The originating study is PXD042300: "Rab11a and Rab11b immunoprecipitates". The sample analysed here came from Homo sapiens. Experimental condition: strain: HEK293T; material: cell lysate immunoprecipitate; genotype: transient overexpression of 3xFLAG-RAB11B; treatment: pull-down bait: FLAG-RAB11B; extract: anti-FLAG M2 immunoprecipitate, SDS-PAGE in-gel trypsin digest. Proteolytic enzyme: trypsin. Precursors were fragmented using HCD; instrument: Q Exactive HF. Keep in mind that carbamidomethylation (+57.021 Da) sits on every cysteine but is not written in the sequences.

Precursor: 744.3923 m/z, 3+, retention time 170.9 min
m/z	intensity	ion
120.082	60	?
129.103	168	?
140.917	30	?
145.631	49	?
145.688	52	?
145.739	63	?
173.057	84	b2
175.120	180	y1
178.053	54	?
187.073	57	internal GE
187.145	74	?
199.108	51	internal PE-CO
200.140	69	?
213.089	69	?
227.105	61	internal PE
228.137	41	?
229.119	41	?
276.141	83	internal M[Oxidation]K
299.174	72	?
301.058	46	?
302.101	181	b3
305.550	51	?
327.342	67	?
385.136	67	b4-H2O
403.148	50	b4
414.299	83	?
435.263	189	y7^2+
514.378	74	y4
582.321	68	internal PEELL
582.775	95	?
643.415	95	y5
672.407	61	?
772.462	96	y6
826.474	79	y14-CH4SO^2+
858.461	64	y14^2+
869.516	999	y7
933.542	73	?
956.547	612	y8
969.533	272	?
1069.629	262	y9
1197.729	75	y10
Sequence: DGETLEELM[Oxidation]KLSPEELLLR [almost certain]
Molecular formula: C96H163N23O35S
Matched intensity: 68%
Protein match: Plastin-3 (PLS3, P13797)
Residues: 257-275
Protein's organism: Homo sapiens
Precursor neutral mass: 2230.155 Da
Order taken from the database: D1-G2, E6-M9